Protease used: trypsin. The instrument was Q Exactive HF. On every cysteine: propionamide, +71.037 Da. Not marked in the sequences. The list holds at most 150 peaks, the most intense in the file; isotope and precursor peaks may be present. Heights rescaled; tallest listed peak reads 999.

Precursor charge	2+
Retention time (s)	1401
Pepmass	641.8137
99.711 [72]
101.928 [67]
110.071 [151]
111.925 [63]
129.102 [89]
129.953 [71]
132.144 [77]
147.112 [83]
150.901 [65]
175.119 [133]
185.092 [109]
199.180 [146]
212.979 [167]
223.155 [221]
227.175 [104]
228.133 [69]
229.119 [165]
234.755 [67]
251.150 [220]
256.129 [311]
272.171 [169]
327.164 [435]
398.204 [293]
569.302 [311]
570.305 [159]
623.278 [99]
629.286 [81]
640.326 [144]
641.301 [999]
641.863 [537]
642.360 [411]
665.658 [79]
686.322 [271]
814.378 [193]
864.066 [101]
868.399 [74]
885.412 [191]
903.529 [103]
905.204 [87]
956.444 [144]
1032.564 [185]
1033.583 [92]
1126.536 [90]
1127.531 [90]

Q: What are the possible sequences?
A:
- (ac)-AAAAAAQGGGGGEPR | 90%

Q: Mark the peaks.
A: b4 (327.164), b3 (256.129), b5 (398.204), y8 (686.322), y9 (814.378), y10 (885.412), y2 (272.171), y11 (956.444), y1 (175.119), b2 (185.092), y10-NH3 (868.399), a3 (228.133)